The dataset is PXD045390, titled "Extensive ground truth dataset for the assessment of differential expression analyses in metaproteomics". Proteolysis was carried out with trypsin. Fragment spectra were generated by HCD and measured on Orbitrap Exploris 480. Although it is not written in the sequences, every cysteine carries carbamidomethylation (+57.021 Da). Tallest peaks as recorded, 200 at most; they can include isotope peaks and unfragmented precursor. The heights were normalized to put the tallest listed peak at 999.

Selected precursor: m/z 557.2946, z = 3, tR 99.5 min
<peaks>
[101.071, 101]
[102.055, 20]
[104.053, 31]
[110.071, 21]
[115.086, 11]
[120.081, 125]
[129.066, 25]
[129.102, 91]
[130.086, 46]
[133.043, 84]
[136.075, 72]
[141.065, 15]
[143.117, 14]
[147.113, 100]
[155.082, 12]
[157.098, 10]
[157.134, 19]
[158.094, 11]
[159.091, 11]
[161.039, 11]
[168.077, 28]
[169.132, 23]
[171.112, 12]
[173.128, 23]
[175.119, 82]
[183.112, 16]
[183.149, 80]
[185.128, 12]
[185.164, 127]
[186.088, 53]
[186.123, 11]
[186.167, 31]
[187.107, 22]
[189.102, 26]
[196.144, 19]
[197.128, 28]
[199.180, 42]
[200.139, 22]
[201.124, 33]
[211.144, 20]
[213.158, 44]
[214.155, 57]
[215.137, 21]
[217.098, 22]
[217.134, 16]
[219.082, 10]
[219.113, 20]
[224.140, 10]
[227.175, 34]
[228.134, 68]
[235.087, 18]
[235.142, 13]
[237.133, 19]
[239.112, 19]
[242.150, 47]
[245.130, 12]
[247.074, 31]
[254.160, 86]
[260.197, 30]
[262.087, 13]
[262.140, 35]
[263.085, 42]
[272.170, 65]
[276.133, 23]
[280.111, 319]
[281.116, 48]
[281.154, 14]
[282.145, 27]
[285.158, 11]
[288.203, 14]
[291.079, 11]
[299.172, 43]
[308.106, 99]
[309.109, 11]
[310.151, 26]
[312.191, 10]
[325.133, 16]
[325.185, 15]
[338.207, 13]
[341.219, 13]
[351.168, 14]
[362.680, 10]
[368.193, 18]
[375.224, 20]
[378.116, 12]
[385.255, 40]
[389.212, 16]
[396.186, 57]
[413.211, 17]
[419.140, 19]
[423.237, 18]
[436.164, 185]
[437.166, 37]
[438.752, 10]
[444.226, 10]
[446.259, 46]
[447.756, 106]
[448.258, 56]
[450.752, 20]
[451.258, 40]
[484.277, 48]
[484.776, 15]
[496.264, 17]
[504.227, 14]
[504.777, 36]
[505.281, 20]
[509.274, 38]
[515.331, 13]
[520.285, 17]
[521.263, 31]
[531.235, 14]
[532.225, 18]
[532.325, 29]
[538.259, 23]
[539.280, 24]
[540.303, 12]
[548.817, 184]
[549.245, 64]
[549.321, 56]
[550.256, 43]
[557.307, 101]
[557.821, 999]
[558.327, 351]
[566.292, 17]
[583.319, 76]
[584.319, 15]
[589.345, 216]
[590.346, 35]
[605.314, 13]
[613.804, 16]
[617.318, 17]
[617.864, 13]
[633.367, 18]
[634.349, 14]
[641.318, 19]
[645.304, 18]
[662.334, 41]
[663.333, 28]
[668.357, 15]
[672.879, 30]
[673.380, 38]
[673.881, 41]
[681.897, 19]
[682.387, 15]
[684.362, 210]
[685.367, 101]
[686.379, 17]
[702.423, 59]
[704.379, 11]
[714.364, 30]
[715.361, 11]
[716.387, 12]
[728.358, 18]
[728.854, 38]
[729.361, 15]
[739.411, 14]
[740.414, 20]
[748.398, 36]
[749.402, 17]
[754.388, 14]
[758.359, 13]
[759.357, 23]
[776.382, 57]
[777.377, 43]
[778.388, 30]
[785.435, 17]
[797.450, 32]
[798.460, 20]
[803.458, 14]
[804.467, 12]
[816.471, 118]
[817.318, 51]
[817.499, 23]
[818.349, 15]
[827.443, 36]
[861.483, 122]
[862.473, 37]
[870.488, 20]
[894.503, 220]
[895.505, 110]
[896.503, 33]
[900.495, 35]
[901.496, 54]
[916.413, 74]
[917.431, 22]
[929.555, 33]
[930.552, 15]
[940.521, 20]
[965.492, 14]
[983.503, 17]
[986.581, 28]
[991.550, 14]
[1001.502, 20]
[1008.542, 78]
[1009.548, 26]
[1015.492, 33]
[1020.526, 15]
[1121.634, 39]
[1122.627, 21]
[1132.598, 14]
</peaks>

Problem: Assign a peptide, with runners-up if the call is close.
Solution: CFQILNPITHALDK
Conf.: firm, 99%

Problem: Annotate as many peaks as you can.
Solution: 280.111 (a2), 894.503 (y8), 684.362 (y6), 436.164 (b3), 120.081 (imm. F), 895.505 (y8 isotope), 447.756 (y8++), 101.071 (imm. Q), 685.367 (y6 isotope), 147.113 (y1), 308.106 (b2), 129.102 (y1-H2O), 133.043 (a1), 1008.542 (y9), 583.319 (y5), 549.245 (b4), 776.382 (b6), 448.258 (y8++ isotope), 281.116 (a2 isotope), 130.086 (y1-NH3), 446.259 (y4), 673.881 (y12-NH3++ isotope), 662.334 (b5), 1121.634 (y10), 673.380 (y12-NH3++), 437.166 (b3 isotope), 504.777 (y9++), 262.140 (y2), 896.503 (y8 2nd isotope), 797.450 (y7), 672.879 (y12-H2O++), 663.333 (b5 isotope), 310.151 (THA internal), 1009.548 (y9 isotope), 110.071 (imm. H), 798.460 (y7 isotope), 375.224 (y3), 505.281 (y9++ isotope), 419.140 (b3-NH3), 681.897 (y12++), 532.225 (b4-NH3), 423.237 (ITHA internal), 633.367 (PITHAL internal), 645.304 (b5-NH3), 520.285 (PITHA internal), 566.292 (y5-NH3), 496.264 (y9-NH3++), 325.185 (LNP internal), 584.319 (y5 isotope), 531.235 (b4-H2O), 617.864 (y11++), 758.359 (b6-H2O), 341.219 (ILN internal), 309.109 (b2 isotope), 312.191 (PIT internal), 438.752 (y8-H2O++)

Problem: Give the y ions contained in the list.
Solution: y1, y2, y3, y4, y5, y6, y7, y8, y9, y10, y11 and y12.